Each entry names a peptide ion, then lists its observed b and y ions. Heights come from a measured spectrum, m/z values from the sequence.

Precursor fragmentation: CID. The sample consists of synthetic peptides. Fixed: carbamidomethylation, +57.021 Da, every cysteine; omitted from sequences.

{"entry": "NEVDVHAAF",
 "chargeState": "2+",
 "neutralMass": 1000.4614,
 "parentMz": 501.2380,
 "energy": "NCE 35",
 "x": [166.086, 223.113, 237.123, 244.093, 308.160, 330.161, 343.161, 347.661, 379.695, 383.180, 418.698, 444.217, 445.219, 458.188, 544.288, 557.257, 659.315, 694.315, 758.383, 765.353, 836.390, 887.426],
 "relInt": [158, 2, 30, 442, 25, 2, 282, 6, 17, 56, 300, 15, 116, 63, 107, 48, 471, 32, 999, 40, 346, 10],
 "assignment": ["y(1)", "y(4)^2+", "y(2)", "b(2)", "y(3)", "y(6)^2+", "b(3)", "b(6)^2+", "y(7)^2+", "b(7)^2+", "b(8)^2+", "y(8)^2+", "y(4)", "b(4)", "y(5)", "b(5)", "y(6)", "b(6)", "y(7)", "b(7)", "b(8)", "y(8)"]}

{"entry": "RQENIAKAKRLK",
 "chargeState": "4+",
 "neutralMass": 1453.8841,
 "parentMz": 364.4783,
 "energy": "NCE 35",
 "x": [143.087, 147.113, 182.136, 207.608, 208.653, 260.197, 264.630, 272.192, 272.700, 280.828, 285.167, 308.219, 309.887, 321.172, 347.205, 347.901, 372.266, 399.239, 407.785, 414.210, 416.298, 420.738, 433.602, 456.257, 464.327, 520.304, 521.348, 528.253, 544.393, 585.870, 598.355, 615.430, 641.337, 649.899, 654.897, 712.374, 743.525, 814.562, 840.469],
 "relInt": [3, 11, 1, 11, 1, 5, 49, 26, 6, 8, 201, 65, 112, 64, 89, 117, 53, 381, 999, 171, 19, 6, 30, 82, 209, 4, 135, 321, 13, 7, 17, 40, 21, 1, 1, 5, 1, 1, 1],
 "assignment": ["b(2)^2+", "y(1)", "y(4)^3+", "b(3)^2+", "y(3)^2+", "y(2)", "b(4)^2+", "y(7)^3+", "y(4)^2+", "b(7)^3+", "b(2)", "y(5)^2+", "y(8)^3+", "b(5)^2+", "b(9)^3+", "y(9)^3+", "y(6)^2+", "b(10)^3+", "y(7)^2+", "b(3)", "y(3)", "b(7)^2+", "y(11)^3+", "b(8)^2+", "y(8)^2+", "b(9)^2+", "y(9)^2+", "b(4)", "y(4)", "y(10)^2+", "b(10)^2+", "y(5)", "b(5)", "y(11)^2+", "b(11)^2+", "b(6)", "y(6)", "y(7)", "b(7)"]}

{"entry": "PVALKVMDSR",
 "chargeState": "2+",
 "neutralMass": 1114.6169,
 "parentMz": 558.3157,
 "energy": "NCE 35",
 "x": [175.119, 197.128, 255.176, 262.151, 268.166, 304.147, 368.195, 370.230, 377.178, 381.250, 424.737, 427.744, 460.255, 471.260, 508.218, 509.345, 509.789, 607.287, 608.413, 735.382, 739.453, 848.466, 854.480, 919.503, 941.512, 1018.571],
 "relInt": [240, 249, 18, 13, 679, 23, 110, 222, 16, 444, 78, 148, 856, 29, 327, 548, 548, 999, 390, 927, 8, 397, 27, 646, 154, 29],
 "assignment": ["y(1)", "b(2)", "b(5)^2+", "y(2)", "b(3)", "y(5)^2+", "y(6)^2+", "b(7)^2+", "y(3)", "b(4)", "y(7)^2+", "b(8)^2+", "y(8)^2+", "b(9)^2+", "y(4)", "b(5)", "y(9)^2+", "y(5)", "b(6)", "y(6)", "b(7)", "y(7)", "b(8)", "y(8)", "b(9)", "y(9)"]}

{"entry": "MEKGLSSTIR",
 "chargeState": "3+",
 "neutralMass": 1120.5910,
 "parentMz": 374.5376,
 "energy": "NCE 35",
 "x": [144.605, 175.119, 195.096, 195.129, 238.645, 261.090, 280.149, 282.161, 288.203, 323.665, 338.703, 367.181, 367.214, 389.185, 389.251, 417.705, 431.261, 446.207, 474.247, 476.283, 495.783, 559.291, 563.315, 646.323, 676.399, 733.355, 733.420, 834.403, 861.515],
 "relInt": [4, 71, 28, 28, 92, 85, 94, 118, 177, 107, 11, 39, 39, 286, 286, 20, 303, 10, 10, 362, 999, 174, 142, 63, 6, 58, 58, 3, 1],
 "assignment": ["y(2)^2+", "y(1)", "b(3)^2+", "y(3)^2+", "y(4)^2+", "b(2)", "b(5)^2+", "y(5)^2+", "y(2)", "b(6)^2+", "y(6)^2+", "b(7)^2+", "y(7)^2+", "b(3)", "y(3)", "b(8)^2+", "y(8)^2+", "b(4)", "b(9)^2+", "y(4)", "y(9)^2+", "b(5)", "y(5)", "b(6)", "y(6)", "b(7)", "y(7)", "b(8)", "y(8)"]}

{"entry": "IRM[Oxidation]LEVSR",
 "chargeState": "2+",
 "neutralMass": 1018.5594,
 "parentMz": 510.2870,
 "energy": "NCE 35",
 "x": [175.119, 262.151, 270.192, 302.177, 330.181, 361.219, 375.694, 379.715, 423.231, 453.745, 490.262, 530.312, 603.346, 659.354, 750.381, 758.423, 845.455, 906.483],
 "relInt": [468, 67, 264, 11, 64, 999, 8, 19, 40, 681, 139, 67, 175, 829, 434, 276, 289, 41],
 "assignment": ["y(1)", "y(2)", "b(2)", "y(5)^2+", "b(5)^2+", "y(3)", "y(6)^2+", "b(6)^2+", "b(7)^2+", "y(7)^2+", "y(4)", "b(4)", "y(5)", "b(5)", "y(6)", "b(6)", "b(7)", "y(7)"]}

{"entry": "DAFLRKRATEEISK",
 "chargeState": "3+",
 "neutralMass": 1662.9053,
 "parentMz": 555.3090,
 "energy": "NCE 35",
 "x": [174.118, 187.071, 234.145, 302.166, 303.161, 334.140, 347.229, 366.214, 389.203, 444.264, 447.224, 467.254, 476.271, 530.307, 531.301, 594.828, 603.325, 605.314, 609.352, 659.349, 706.362, 715.891, 731.420, 739.428, 759.407, 777.399, 887.521, 933.500, 958.558, 1059.606, 1188.648],
 "relInt": [2, 36, 148, 9, 10, 29, 152, 6, 12, 85, 23, 43, 102, 37, 131, 251, 68, 28, 25, 893, 82, 999, 125, 45, 822, 56, 10, 3, 3, 1, 2],
 "assignment": ["y(3)^2+", "b(2)", "y(2)", "b(5)^2+", "y(5)^2+", "b(3)", "y(3)", "b(6)^2+", "y(7)^2+", "b(7)^2+", "b(4)", "y(8)^2+", "y(4)", "b(9)^2+", "y(9)^2+", "b(10)^2+", "b(5)", "y(5)", "y(10)^2+", "b(11)^2+", "y(6)", "b(12)^2+", "b(6)", "y(12)^2+", "b(13)^2+", "y(7)", "b(7)", "y(8)", "b(8)", "b(9)", "b(10)"]}

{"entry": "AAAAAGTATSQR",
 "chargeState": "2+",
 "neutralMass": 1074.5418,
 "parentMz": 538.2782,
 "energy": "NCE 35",
 "x": [175.119, 214.119, 285.156, 303.178, 332.175, 356.193, 390.210, 396.204, 413.214, 431.723, 467.241, 491.257, 502.760, 514.262, 562.294, 585.299, 663.342, 686.347, 720.363, 773.379, 791.401, 862.438, 901.437, 933.475, 1004.512],
 "relInt": [42, 134, 240, 78, 4, 372, 131, 33, 107, 107, 207, 336, 146, 129, 281, 98, 195, 91, 999, 82, 449, 134, 57, 33, 1],
 "assignment": ["y(1)", "b(3)", "b(4)", "y(2)", "y(6)^2+", "b(5)", "y(3)", "y(8)^2+", "b(6)", "y(9)^2+", "y(10)^2+", "y(4)", "y(11)^2+", "b(7)", "y(5)", "b(8)", "y(6)", "b(9)", "y(7)", "b(10)", "y(8)", "y(9)", "b(11)", "y(10)", "y(11)"]}

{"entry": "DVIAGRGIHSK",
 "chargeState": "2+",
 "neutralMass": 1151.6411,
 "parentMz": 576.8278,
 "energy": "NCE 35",
 "x": [215.103, 234.145, 271.158, 328.187, 335.188, 349.209, 371.204, 377.720, 399.224, 413.238, 456.245, 460.259, 469.780, 484.288, 503.775, 519.314, 541.309, 612.346, 669.368, 697.410, 754.432, 782.452, 825.469, 919.511, 938.553, 1006.543, 1037.621],
 "relInt": [170, 281, 3, 113, 65, 13, 183, 37, 44, 162, 33, 502, 944, 63, 792, 999, 111, 116, 48, 90, 363, 640, 527, 755, 297, 175, 4],
 "assignment": ["b(2)", "y(2)", "y(5)^2+", "b(3)", "b(7)^2+", "y(6)^2+", "y(3)", "y(7)^2+", "b(4)", "y(8)^2+", "b(5)", "b(9)^2+", "y(9)^2+", "y(4)", "b(10)^2+", "y(10)^2+", "y(5)", "b(6)", "b(7)", "y(6)", "y(7)", "b(8)", "y(8)", "b(9)", "y(9)", "b(10)", "y(10)"]}

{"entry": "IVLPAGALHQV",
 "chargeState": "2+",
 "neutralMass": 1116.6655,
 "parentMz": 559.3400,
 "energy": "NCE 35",
 "x": [213.160, 246.145, 284.166, 326.244, 348.195, 383.204, 396.722, 423.297, 436.771, 453.264, 494.334, 496.288, 500.801, 502.798, 551.355, 567.325, 622.392, 624.346, 695.383, 735.476, 792.436, 872.535, 905.520, 1000.594, 1004.589],
 "relInt": [295, 8, 1, 262, 3, 58, 307, 7, 11, 662, 37, 31, 57, 7, 8, 16, 25, 56, 24, 41, 999, 18, 220, 2, 4],
 "assignment": ["b(2)", "y(2)", "y(5)^2+", "b(3)", "y(7)^2+", "y(3)", "y(8)^2+", "b(4)", "b(9)^2+", "y(9)^2+", "b(5)", "y(4)", "b(10)^2+", "y(10)^2+", "b(6)", "y(5)", "b(7)", "y(6)", "y(7)", "b(8)", "y(8)", "b(9)", "y(9)", "b(10)", "y(10)"]}